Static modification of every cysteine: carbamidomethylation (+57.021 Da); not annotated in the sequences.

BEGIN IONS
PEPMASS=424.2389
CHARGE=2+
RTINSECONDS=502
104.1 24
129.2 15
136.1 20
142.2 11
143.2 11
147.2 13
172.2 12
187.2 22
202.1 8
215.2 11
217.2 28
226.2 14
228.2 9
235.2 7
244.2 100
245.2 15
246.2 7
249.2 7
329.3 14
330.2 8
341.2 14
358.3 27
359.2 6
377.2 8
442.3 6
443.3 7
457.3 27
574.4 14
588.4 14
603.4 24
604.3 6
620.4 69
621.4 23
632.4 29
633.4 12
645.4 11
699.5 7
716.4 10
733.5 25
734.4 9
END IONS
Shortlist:
1. GGIYVNPK (99%)
Modified residues: none
Theoretical neutral mass: 846.4600 Da
Explained intensity: 58%
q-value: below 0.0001
Protein's organism: Nitrosopumilus maritimus
Residues whose order the peaks leave open: none
Explained peaks: y1-H2O (129.2) | imm(Y) (136.1) | y1 (147.2) | y2-H2O (226.2) | b3 (228.2) | y2 (244.2) | y3-NH3 (341.2) | y3 (358.3) | y3 isotope (359.2) | y4 (457.3) | y5-NH3 (603.4) | b6 (604.3) | y5 (620.4) | y5 isotope (621.4) | y6-NH3 (716.4) | y6 (733.5) | y6 isotope (734.4)

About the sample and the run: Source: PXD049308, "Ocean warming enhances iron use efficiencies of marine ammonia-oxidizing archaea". Source organism: Nitrosopumilus maritimus SCM1. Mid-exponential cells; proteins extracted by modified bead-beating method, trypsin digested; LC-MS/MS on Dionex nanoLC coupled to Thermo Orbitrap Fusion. The digesting enzyme was trypsin. Note that the instrument was Orbitrap Fusion. Fragment masses are of low resolution, good to about 0.5 m/z.